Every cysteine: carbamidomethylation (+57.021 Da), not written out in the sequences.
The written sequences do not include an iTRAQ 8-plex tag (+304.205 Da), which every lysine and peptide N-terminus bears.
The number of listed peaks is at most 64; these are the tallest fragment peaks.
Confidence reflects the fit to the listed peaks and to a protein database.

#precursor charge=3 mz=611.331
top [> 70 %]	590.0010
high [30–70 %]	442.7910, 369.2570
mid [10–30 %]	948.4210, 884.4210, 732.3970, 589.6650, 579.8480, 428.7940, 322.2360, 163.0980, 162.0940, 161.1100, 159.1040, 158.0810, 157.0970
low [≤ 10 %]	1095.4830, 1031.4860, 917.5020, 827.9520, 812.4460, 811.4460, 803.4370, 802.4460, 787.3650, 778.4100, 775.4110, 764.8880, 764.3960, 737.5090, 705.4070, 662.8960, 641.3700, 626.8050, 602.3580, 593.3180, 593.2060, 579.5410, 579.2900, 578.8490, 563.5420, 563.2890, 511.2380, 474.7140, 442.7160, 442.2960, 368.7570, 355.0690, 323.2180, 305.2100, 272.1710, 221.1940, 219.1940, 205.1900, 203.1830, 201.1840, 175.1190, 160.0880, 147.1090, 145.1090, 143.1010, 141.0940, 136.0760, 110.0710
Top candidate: KFPGGGEQTM(ox)R
Assignment confidence: high, 90%
Matched intensity: 43%; Bond coverage: 5 of 10; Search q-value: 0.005
Marked peaks: y1 = 175.1190, intact tag = 305.2100, b1++ = 369.2570, y9-CH4SO++ = 442.7160, b2++ = 442.7910, y9++ = 474.7140, p-CH4SO+++ = 590.0010, b7++ = 641.3700, b8++ = 705.4070, b1 = 737.5090, y8-CH4SO = 787.3650, y9-CH4SO = 884.4210, y9 = 948.4210, y10-CH4SO = 1031.4860, y10 = 1095.4830

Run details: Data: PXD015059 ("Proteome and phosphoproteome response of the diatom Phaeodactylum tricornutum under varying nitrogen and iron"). Organism: Phaeodactylum tricornutum. The sample: material: cells. Proteolysis: trypsin. Instrument for these spectra: LTQ Orbitrap Velos.